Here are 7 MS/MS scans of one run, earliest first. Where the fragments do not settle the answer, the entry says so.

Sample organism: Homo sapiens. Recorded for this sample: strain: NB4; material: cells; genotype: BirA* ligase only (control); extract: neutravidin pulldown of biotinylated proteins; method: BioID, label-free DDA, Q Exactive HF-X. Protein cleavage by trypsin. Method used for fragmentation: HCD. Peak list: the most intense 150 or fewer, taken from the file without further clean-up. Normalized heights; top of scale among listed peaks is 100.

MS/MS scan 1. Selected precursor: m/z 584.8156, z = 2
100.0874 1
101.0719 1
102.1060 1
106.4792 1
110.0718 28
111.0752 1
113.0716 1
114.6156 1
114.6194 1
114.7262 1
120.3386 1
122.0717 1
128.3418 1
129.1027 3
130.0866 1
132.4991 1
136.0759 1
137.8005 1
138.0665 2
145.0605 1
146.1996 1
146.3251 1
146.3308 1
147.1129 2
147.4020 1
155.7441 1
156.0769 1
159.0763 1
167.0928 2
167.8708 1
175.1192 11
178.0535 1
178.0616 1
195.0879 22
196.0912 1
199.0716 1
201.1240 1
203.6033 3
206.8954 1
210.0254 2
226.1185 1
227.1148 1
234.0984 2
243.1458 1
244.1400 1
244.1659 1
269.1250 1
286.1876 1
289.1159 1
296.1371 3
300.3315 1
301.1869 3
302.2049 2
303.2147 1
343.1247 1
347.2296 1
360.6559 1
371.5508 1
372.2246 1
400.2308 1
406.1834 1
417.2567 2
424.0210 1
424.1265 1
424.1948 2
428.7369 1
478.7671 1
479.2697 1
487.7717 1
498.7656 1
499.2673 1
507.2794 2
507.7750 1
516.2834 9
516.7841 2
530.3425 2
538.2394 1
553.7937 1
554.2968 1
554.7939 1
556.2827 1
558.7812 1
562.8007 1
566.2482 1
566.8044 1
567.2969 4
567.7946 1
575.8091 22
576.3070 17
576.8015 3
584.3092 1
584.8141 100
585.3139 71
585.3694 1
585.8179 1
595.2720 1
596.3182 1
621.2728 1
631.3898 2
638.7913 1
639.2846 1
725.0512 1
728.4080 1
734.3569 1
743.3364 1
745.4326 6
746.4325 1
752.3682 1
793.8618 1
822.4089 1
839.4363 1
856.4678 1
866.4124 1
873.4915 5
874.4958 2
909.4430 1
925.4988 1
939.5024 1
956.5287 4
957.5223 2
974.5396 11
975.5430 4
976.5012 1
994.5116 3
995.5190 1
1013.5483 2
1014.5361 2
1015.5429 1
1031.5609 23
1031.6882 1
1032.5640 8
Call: HGTQNTINKR (confidence 0.99)
Calculated monoisotopic mass: 1167.6109 Da | Matched intensity: 84% | Precursor neutral mass: 1167.617 Da | Order taken from the database: none
Annotated peaks:
immonium Q	101.07
immonium H	110.07
immonium H M+1	111.08
int. GT	159.08
a2	167.09
y1	175.12
b2	195.09
b2 M+1	196.09
int. NK	243.15
y2-NH3	286.19
b3	296.14
y2	303.21
y3-NH3	400.23
b4-H2O	406.18
y3	417.26
b4	424.19
y7-NH3++	428.74
y8-H2O++	478.77
y8-H2O++ M+1	479.27
y8++	487.77
y9-H2O++	507.28
y9++	516.28
y9++ M+1	516.78
y4	530.34
b5	538.24
precursor-H2O++	575.81
precursor-H2O++ M+1	576.31
precursor++	584.81
precursor++ M+1	585.31
precursor++ M+2	585.82
b6-H2O	621.27
y5	631.39
b6	639.28
y6-NH3	728.41
b7-H2O	734.36
y6	745.43
y6 M+1	746.43
b7	752.37
y7-NH3	856.47
b8	866.41
y7	873.49
y7 M+1	874.50
y8-H2O	956.53
y8	974.54
y8 M+1	975.54
b9-H2O	976.50
b9	994.51
b9 M+1	995.52
y9-H2O	1013.55
y9-NH3	1014.54
y9-NH3 M+1	1015.54
y9	1031.56
y9 M+1	1032.56

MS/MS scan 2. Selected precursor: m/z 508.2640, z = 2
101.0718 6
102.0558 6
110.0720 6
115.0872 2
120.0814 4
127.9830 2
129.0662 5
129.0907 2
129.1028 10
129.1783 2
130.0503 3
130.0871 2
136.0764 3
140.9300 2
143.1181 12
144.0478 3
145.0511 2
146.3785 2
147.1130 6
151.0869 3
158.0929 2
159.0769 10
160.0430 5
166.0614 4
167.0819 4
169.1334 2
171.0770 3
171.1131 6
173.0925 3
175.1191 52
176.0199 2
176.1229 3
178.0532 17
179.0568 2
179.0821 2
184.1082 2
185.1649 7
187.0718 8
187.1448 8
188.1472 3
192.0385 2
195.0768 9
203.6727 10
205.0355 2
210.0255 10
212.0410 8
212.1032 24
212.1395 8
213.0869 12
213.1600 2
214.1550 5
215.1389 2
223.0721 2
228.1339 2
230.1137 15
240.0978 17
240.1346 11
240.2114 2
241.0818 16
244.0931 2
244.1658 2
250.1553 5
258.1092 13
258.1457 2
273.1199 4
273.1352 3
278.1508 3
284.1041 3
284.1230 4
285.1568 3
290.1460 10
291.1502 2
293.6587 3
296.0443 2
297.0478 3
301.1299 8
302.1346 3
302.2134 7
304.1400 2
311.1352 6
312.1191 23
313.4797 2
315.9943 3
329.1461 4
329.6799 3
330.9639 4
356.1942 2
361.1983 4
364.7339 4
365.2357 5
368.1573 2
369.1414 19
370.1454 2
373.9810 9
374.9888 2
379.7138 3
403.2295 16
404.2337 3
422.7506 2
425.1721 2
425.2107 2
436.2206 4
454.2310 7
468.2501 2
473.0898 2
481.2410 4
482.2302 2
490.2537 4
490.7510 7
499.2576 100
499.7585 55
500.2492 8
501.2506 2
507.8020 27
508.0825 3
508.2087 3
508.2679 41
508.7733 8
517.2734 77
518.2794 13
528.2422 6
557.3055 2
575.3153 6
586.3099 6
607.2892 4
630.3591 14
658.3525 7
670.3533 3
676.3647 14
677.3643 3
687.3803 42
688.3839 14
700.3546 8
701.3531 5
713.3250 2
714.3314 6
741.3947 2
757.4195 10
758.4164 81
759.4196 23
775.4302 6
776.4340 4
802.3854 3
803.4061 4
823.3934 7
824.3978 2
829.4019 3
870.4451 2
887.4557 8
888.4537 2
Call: QEAGINLDR (confidence 0.99)
Calculated monoisotopic mass: 1014.5094 Da | Matched intensity: 44% | Precursor neutral mass: 1014.513 Da | Order taken from the database: none
Annotated peaks:
a1	101.07
immonium E	102.06
int. AG	129.07
int. GI-CO	143.12
y1-NH3	158.09
int. GI	171.11
y1	175.12
y1 M+1	176.12
int. IN	228.13
a2	230.11
b2-H2O	240.10
b2-NH3	241.08
b2	258.11
y2-NH3	273.12
int. GIN	285.16
y2	290.15
y2 M+1	291.15
b3-H2O	311.14
b3-NH3	312.12
b3	329.15
int. AGIN	356.19
b4-H2O	368.16
b4-NH3	369.14
b4-NH3 M+1	370.15
y7++	379.71
y3	403.23
y3 M+1	404.23
b5-H2O	481.24
b5-NH3	482.23
y4-NH3	500.25
y4-NH3 M+1	501.25
y4	517.27
y4 M+1	518.28
y5	630.36
y6-NH3	670.35
y6	687.38
y6 M+1	688.38
y7-NH3	741.39
y7	758.42
y7 M+1	759.42
b8-H2O	823.39
b8-H2O M+1	824.40
y8	887.46
y8 M+1	888.45

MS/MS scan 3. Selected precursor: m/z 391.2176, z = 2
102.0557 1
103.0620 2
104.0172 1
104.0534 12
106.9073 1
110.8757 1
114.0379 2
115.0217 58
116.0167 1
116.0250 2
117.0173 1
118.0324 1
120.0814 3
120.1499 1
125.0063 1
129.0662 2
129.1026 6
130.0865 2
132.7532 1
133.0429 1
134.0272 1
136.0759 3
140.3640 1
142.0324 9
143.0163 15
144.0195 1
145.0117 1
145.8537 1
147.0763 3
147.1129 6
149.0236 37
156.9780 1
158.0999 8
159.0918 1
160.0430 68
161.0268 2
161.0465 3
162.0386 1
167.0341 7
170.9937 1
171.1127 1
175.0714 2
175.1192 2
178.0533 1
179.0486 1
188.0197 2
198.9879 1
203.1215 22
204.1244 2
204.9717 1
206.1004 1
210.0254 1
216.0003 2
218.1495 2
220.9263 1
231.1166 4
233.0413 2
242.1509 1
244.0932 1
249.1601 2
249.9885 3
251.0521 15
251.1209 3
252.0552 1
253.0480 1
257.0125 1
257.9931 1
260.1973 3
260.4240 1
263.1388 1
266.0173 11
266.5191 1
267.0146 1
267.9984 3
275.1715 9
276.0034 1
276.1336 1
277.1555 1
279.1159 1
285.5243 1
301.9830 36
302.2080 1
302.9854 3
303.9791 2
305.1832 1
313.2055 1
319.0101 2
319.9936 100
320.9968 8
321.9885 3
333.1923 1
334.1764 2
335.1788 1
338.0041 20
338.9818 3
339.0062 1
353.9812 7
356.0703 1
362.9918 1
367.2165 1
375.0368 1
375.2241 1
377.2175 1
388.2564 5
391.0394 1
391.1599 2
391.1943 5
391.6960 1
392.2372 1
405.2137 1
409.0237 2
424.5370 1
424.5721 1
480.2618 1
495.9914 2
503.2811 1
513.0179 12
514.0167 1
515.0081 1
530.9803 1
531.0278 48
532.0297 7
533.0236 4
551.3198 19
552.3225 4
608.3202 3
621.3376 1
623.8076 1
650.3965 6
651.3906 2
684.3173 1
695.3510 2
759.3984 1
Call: MVYLGAK (confidence 0.90)
Calculated monoisotopic mass: 780.4204 Da | Matched intensity: 13% | Precursor neutral mass: 780.421 Da | Order taken from the database: M1-V2
Annotated peaks:
immonium M	104.05
y1-H2O	129.10
y1-NH3	130.09
immonium Y	136.08
y1	147.11
a2	203.12
a2 M+1	204.12
y2	218.15
b2	231.12
y3	275.17
y4	388.26
y5	551.32
y5 M+1	552.32

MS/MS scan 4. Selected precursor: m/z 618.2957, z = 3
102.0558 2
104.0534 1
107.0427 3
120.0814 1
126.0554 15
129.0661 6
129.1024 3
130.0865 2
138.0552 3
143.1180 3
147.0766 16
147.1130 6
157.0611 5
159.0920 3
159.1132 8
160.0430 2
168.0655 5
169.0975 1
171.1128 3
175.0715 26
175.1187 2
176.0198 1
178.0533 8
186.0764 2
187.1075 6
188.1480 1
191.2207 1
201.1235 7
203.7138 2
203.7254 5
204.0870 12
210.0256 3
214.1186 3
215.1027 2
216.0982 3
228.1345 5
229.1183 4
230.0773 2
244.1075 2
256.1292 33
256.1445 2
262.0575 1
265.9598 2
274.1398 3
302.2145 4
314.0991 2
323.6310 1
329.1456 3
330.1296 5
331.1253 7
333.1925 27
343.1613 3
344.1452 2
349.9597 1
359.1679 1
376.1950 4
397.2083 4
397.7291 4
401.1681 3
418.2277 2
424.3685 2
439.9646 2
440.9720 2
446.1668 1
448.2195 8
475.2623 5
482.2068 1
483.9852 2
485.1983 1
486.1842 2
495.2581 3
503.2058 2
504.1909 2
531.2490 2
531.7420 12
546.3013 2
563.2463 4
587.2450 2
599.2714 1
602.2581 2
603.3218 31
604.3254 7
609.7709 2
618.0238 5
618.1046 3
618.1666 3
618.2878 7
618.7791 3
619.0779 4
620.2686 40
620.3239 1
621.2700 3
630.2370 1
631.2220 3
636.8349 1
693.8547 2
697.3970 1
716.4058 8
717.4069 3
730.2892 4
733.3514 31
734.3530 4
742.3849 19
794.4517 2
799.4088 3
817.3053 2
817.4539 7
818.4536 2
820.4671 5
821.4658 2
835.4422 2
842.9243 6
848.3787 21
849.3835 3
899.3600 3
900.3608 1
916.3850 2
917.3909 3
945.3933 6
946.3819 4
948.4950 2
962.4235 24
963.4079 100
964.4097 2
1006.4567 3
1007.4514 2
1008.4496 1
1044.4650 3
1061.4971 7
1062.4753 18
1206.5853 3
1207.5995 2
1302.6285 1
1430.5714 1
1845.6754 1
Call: W(ox)TNDLGSNMTIGAVNSR with an M+1 precursor (confidence 0.75); or WTNDLGSNM(ox)TIGAVNSR with an M+1 precursor (confidence 0.15)
The site of the modification is ambiguous.
Precursor neutral mass: 1851.865 Da (M+1 peak)
Annotated peaks for the first candidate:
immonium M	104.05
immonium W	159.09
y1	175.12
y3-NH3	359.17
y3	376.20
y4	475.26
y5	546.30
y6	603.32
y6 M+1	604.33
y7	716.41
y7 M+1	717.41
y8	817.45
y8 M+1	818.45
y9	948.50
y12	1206.59

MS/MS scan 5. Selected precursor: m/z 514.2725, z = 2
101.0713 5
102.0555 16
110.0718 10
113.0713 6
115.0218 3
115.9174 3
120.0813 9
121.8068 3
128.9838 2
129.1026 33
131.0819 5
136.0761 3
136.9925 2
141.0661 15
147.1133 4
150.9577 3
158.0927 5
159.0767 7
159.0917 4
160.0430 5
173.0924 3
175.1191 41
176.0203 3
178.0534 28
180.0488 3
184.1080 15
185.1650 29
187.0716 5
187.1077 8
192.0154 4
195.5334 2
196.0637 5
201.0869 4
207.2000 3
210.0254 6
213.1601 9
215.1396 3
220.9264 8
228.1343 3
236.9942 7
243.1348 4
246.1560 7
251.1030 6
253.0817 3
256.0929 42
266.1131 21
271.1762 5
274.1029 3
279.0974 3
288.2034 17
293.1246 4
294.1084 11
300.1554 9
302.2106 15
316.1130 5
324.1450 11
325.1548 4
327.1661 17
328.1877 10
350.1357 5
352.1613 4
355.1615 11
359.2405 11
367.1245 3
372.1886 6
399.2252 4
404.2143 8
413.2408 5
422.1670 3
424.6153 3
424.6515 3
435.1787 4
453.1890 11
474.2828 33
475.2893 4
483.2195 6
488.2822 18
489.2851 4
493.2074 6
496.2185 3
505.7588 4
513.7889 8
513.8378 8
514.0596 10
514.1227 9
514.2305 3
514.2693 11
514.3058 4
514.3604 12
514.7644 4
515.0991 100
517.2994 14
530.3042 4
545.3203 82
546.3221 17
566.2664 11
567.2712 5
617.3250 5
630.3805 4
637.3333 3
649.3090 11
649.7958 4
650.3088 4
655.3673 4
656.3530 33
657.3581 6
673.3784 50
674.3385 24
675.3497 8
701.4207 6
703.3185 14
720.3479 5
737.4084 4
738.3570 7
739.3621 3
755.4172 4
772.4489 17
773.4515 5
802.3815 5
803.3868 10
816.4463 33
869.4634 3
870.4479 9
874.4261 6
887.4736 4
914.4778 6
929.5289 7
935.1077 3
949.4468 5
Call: GT(-h2o)DVQAWIR (confidence 0.60); or GTD(-h2o)VQAWIR (confidence 0.25)
The site of the modification is ambiguous.
Precursor neutral mass: 1026.530 Da
Annotated peaks for the first candidate:
immonium Q	101.07
a2	113.07
b2	141.07
y1-NH3	158.09
immonium W	159.09
y1	175.12
b3	256.09
y2-NH3	271.18
y2	288.20
a4	327.17
b4	355.16
y3	474.28
y3 M+1	475.29
b5	483.22
precursor-NH3++	505.76
precursor++	514.27
y4	545.32
y4 M+1	546.32
y5-NH3	656.35
y5-NH3 M+1	657.36
y5	673.38
y6-NH3	755.42
y6	772.45
y6 M+1	773.45
y7-H2O	869.46
y7-NH3	870.45
y7	887.47

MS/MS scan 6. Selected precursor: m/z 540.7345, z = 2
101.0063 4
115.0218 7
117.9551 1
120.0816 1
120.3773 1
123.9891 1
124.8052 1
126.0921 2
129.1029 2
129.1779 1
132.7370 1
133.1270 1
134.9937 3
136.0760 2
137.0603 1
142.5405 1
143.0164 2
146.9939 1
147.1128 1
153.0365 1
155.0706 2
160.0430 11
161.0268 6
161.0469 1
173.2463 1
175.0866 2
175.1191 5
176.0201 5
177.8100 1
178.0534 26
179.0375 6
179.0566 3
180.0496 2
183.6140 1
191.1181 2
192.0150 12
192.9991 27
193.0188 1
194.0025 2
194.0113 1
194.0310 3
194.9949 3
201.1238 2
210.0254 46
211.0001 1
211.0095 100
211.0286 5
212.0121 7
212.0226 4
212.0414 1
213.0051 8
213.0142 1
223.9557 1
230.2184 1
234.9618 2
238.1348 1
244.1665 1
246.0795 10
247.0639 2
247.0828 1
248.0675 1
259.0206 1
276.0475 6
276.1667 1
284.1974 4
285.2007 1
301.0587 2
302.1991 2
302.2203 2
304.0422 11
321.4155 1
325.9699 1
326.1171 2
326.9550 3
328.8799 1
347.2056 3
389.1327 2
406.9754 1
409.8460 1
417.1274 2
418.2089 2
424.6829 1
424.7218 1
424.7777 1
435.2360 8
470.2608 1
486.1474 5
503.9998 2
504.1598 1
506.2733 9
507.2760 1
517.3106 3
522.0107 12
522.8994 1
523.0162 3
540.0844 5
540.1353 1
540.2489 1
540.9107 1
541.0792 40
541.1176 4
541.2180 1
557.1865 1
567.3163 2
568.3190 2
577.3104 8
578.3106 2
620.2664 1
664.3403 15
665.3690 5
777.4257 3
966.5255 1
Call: C(pyrocam)C(cam)ISAAPYR (confidence 0.90)
Calculated monoisotopic mass: 1079.4528 Da | Matched intensity: 15% | Precursor neutral mass: 1079.454 Da | Order taken from the database: C1-C2, P7-Y8
Annotated peaks:
immonium Y	136.08
y1	175.12
a2	276.05
b2	304.04
a3	389.13
b3	417.13
y3-NH3	418.21
y3	435.24
b4-H2O	486.15
b4	504.16
y4	506.27
y4 M+1	507.28
b5-H2O	557.19
y5	577.31
y5 M+1	578.31
y6	664.34
y7	777.43

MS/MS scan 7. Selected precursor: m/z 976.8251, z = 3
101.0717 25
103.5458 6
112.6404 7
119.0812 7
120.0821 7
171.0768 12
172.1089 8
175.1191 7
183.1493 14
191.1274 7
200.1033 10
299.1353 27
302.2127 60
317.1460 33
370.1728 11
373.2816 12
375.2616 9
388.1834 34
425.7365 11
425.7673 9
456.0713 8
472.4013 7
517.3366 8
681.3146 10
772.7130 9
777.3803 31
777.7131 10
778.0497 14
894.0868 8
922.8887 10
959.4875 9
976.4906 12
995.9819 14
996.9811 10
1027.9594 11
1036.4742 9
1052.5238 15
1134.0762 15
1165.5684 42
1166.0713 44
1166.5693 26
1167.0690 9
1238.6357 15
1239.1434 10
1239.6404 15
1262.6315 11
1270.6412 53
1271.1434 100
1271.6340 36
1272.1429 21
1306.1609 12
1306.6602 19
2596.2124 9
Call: STQAPLPEISNAHSQQM(ox)DDLFDILIK with an M+1 precursor (confidence 0.90)
Calculated monoisotopic mass: 2926.4382 Da | Matched intensity: 63% | Precursor neutral mass: 2927.453 Da (M+1 peak) | Order taken from the database: S1-Q3, P5-L6, P7-E8, S10-Q16, M17-I23, L24-K26
Annotated peaks:
immonium Q	101.07
immonium F	120.08
b2-H2O	171.08
b3-H2O	299.14
b3	317.15
b4-H2O	370.17
y3	373.28
b4	388.18
precursor+++	976.49
y17++	995.98
y18++	1052.52
y20++	1165.57
y20++ M+1	1166.07
y20++ M+2	1166.57
y20++ M+3	1167.07
y10	1238.64
y10 M+1	1239.64
y22++	1270.64
y22++ M+1	1271.14
y22++ M+2	1271.63
y22++ M+3	1272.14
y23++	1306.16
y23++ M+1	1306.66